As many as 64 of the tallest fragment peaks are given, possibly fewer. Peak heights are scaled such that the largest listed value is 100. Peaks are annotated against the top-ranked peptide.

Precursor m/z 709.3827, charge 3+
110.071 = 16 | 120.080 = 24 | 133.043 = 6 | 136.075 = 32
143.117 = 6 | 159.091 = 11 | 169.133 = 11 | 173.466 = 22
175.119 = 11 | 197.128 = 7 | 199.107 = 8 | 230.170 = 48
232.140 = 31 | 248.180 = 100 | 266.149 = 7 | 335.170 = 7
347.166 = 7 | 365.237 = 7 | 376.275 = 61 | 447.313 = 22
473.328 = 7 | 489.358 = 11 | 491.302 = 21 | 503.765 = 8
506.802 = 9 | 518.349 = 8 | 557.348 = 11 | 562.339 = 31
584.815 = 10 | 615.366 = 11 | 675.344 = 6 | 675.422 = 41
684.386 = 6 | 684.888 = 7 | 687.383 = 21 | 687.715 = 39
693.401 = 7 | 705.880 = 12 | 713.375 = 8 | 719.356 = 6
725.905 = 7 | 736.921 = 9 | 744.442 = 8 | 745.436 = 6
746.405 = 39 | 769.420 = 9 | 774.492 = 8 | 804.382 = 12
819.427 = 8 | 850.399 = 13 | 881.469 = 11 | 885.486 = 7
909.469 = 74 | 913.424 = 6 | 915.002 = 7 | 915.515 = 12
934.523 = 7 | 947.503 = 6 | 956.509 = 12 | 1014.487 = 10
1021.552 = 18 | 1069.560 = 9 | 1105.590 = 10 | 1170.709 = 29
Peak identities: 376.275 = y1 +K[TMT6plex], 491.302 = y2 +D, 562.339 = y3 +A, 675.422 = y4 +L, 774.492 = y5 +V, 934.523 = y6 +C[Carbamidomethyl], 1021.552 = y7 +S, 615.366 = b5, 746.405 = b6 +M, 909.469 = b7 +Y, 1105.590 = b9 +PV, 473.328 = a3, 881.469 = a7, 133.043 = Imm-C(cam), 136.075 = Imm-Y, 230.170 = intact tag
Best hit: [TMT6plex]-AISGGMYPVSC[Carbamidomethyl]VLADK[TMT6plex]
Est. probability: 0.99
Modifications: a TMT 6/10/11-plex tag on the N-terminus, carbamidomethylation on C11 and a TMT 6/10/11-plex tag on K16
Monoisotopic mass: 2125.1317 Da
Explained intensity: 40%
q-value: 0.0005
Source protein: Ornithine aminotransferase (CTHT_0070940, G0SFI4)
Protein positions: 290-305
Species: Chaetomium thermophilum

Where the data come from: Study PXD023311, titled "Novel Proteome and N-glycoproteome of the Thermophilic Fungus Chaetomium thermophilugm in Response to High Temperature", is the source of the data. The origin of the sample is Thermochaetoides thermophila. Experimental condition: strain: CGMCC 3.17990; material: mycelium; medium: CCM medium; time: 3 days growth; temperature: 30, 50 and 55 °C mixed in one TMT set; fraction: 16. Protease used: trypsin. Note that the data were acquired on Q Exactive Plus with HCD fragmentation.